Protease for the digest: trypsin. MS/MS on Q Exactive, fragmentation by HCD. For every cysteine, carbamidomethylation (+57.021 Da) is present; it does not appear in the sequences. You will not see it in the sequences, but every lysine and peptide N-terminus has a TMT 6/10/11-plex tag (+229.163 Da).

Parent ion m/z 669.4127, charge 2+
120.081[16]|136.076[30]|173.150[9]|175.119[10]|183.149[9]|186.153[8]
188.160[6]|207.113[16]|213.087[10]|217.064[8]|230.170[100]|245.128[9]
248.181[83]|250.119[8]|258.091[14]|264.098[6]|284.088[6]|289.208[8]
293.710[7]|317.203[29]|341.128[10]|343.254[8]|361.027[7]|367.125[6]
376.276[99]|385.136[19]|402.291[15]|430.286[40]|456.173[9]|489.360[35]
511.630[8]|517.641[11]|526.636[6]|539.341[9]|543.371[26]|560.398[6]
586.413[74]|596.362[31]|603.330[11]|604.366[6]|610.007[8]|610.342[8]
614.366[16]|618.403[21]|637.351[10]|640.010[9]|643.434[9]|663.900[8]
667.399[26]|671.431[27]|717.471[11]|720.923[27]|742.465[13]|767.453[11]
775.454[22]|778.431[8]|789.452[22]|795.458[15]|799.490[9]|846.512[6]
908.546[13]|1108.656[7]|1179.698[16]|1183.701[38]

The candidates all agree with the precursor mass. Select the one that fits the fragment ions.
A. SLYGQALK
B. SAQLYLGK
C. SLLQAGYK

It is C, SLLQAGYK. b and y ions with a match: 7 for A, 2 for B and 12 for C.

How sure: 99%
Labelled peaks: {"y1": 376.276, "y2": 539.341, "y3": 596.362, "y4": 667.399, "y5": 795.458, "y6": 908.546, "b1": 317.203, "b2": 430.286, "b3": 543.371, "b4": 671.431, "b5": 742.465, "b6": 799.490, "y5-NH3": 778.431, "a1": 289.208, "a2": 402.291, "a4": 643.434, "immonium Y": 136.076, "whole tag": 230.170}